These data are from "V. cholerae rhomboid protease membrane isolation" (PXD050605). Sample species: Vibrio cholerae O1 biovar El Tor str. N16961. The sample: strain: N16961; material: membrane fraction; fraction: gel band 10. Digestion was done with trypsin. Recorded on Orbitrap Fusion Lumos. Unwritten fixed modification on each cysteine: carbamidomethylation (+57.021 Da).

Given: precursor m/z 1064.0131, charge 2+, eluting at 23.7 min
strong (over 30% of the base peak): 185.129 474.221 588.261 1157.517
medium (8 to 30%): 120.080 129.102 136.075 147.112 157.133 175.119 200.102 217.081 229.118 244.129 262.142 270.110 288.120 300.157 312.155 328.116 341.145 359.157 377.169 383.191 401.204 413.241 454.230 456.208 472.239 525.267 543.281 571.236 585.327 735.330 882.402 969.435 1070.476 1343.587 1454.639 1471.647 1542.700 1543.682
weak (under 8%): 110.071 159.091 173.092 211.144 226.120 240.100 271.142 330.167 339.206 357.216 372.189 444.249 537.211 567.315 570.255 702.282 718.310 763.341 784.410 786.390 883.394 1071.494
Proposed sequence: IALDTAAQWSTSFFNPDDK (fairly high, 90%)
Elemental formula: C96H139N23O32
Calculated mass: 2125.9956 Da
Share of listed intensity explained: 78%
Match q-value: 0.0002
Neutral mass: 2126.012 Da
Peak identities:
474.22,y4+
185.13,b2+
1157.52,y10+
588.26,y5+
262.14,y2+
1343.59,y11+
735.33,y6+
157.13,a2+
401.20,int ALDT
359.16,y3-H2O+
969.44,y8+
1542.70,y13+
270.11,int DTA-H2O
328.12,int PDD
1070.48,y9+
300.16,int ALD
571.24,y5-NH3+
244.13,y2-H2O+
413.24,b4+
882.40,y7+
456.21,y4-H2O+
120.08,imm. F
1454.64,y12-NH3+
147.11,y1+
377.17,y3+
129.10,y1-H2O+
585.33,b6+
312.16,int LDT-H2O
1471.65,y12+
200.10,int AQ
229.12,int LD
288.12,int DTA
217.08,int DT
330.17,int LDT
173.09,int TA
718.31,y6-NH3+
271.14,int AAQ
784.41,b8+
570.26,y5-H2O+
159.09,imm. W
763.34,y13-NH3++
372.19,int TAAQ
567.32,b6-H2O+